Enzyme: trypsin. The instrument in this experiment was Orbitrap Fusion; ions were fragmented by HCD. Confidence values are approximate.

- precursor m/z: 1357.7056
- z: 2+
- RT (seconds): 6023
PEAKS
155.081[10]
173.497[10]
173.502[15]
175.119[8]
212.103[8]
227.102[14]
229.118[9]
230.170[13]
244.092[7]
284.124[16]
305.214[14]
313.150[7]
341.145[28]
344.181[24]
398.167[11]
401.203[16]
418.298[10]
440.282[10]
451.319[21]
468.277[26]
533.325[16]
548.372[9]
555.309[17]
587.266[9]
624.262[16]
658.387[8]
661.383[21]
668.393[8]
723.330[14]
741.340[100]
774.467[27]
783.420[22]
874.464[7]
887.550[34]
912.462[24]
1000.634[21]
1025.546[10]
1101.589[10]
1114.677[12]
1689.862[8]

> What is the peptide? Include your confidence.
#1 [TMTpro]-YSIDEISSSVEVVQSEIEQLR - firm, 99%

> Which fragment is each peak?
{"y(1)": 175.119, "intact tag": 305.214, "a(1)": 440.282, "b(1)": 468.277, "b(2)": 555.309, "y(5)": 658.387, "b(3)": 668.393, "b(4)": 783.420, "y(7)": 874.464, "b(5)": 912.462, "b(6)": 1025.546, "y(9)": 1101.589, "y(15)": 1689.862}

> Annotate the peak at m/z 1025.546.
The ion at m/z 1025.546 is b(6), corresponding to the first 6 residues (YSIDEI), charge 1+.

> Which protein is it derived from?
Protein unc-13 homolog C (Unc13c, Q62770), residues 269 to 289.